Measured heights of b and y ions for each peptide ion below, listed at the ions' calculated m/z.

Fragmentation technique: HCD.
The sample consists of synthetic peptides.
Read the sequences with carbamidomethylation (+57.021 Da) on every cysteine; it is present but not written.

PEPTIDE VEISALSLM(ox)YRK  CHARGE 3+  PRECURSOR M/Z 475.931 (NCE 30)
147.113 [12%] [y1+]; 229.118 [100%] [b2+]; 303.214 [4%] [y2+]; 363.702 [4%] [y5++]; 407.218 [14%] [y6++]; 463.760 [32%] [y7++]; 466.277 [9%] [y3+]; 499.279 [35%] [y8++];
500.271 [9%] [b5+]; 542.795 [100%] [y9++]; 599.337 [84%] [y10++]; 613.313 [19%] [y4+]; 663.858 [31%] [y11++]; 726.397 [22%] [y5+]; 813.429 [57%] [y6+]; 926.513 [25%] [y7+];
997.550 [12%] [y8+]; 1084.582 [19%] [y9+]

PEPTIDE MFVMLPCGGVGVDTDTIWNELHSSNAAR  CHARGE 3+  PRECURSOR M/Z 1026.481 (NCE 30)
175.119 [12%] [y1+]; 279.116 [21%] [b2+]; 378.185 [53%] [b3+]; 509.225 [5%] [b4+]; 605.300 [14%] [y6+]; 742.359 [17%] [y7+]; 855.443 [5%] [y8+]; 915.424 [6%] [y16++];
993.469 [5%] [y18++]; 1098.529 [7%] [y10+]; 1100.025 [5%] [y21++]; 1180.040 [5%] [y22++]; 1228.567 [100%] [y23++]; 1284.608 [17%] [y11+]; 1285.109 [7%] [y24++]

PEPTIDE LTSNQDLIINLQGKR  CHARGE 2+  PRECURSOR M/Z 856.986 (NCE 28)
175.119 [18%] [y1+]; 215.139 [11%] [b2+]; 303.214 [3%] [y2+]; 360.235 [21%] [y3+]; 416.214 [7%] [b4+]; 488.294 [20%] [y4+]; 544.273 [13%] [b5+]; 601.378 [13%] [y5+];
649.383 [5%] [y11++]; 659.299 [22%] [b6+]; 706.404 [21%] [y12++]; 715.421 [63%] [y6+]; 749.920 [74%] [y13++]; 772.384 [14%] [b7+]; 800.444 [29%] [y14++]; 828.505 [100%] [y7+];
885.468 [16%] [b8+]; 941.589 [66%] [y8+]; 998.552 [7%] [b9+]; 1054.673 [43%] [y9+]; 1112.595 [3%] [b10+]; 1169.700 [49%] [y10+]; 1225.679 [4%] [b11+]; 1297.759 [19%] [y11+];
1411.802 [4%] [y12+]; 1498.834 [14%] [y13+]

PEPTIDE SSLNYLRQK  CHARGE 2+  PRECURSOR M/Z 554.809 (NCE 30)
147.113 [34%] [y1+]; 175.071 [18%] [b2+]; 275.171 [5%] [y2+]; 402.198 [15%] [b4+]; 411.235 [28%] [y6++]; 431.272 [17%] [y3+]; 467.777 [49%] [y7++]; 511.293 [32%] [y8++];
544.357 [44%] [y4+]; 707.420 [69%] [y5+]; 821.463 [100%] [y6+]; 934.547 [21%] [y7+]; 962.505 [6%] [b8+]

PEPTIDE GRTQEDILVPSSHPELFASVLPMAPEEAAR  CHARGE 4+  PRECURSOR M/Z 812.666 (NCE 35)
158.092 [2%] [b3++]; 175.119 [15%] [y1+]; 317.193 [7%] [y3+]; 336.669 [14%] [y6++]; 372.188 [2%] [y7++]; 400.698 [2%] [b7++]; 446.236 [8%] [y4+]; 457.241 [5%] [b8++];
486.234 [28%] [y9++]; 506.775 [3%] [b9++]; 542.776 [4%] [y10++]; 572.279 [3%] [b5+]; 575.278 [4%] [y5+]; 672.331 [62%] [y6+]; 687.306 [11%] [b6+]; 710.863 [6%] [b13++];
743.368 [32%] [y7+]; 800.390 [14%] [b7+]; 823.910 [12%] [b15++]; 874.409 [18%] [y8+]; 880.452 [22%] [b16++]; 913.474 [19%] [b8+]; 914.469 [9%] [y17++]; 953.987 [11%] [b17++];
971.461 [100%] [y9+]; 989.505 [22%] [b18++]; 1012.542 [39%] [b9+]; 1026.515 [5%] [y19++]; 1033.021 [18%] [b19++]; 1082.555 [7%] [b20++]; 1084.546 [8%] [y10+]; 1139.097 [6%] [b21++];
1283.659 [5%] [b12+]; 1420.718 [13%] [b13+]

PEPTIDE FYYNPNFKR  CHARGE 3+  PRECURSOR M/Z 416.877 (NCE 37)
175.119 [35%] [y1+]; 282.666 [2%] [y4++]; 303.214 [7%] [y2+]; 311.139 [5%] [b2+]; 331.193 [28%] [y5++]; 388.214 [3%] [y6++]; 450.282 [19%] [y3+]; 474.202 [1%] [b3+];
564.325 [24%] [y4+]; 661.378 [100%] [y5+]; 775.421 [22%] [y6+]; 938.484 [6%] [y7+]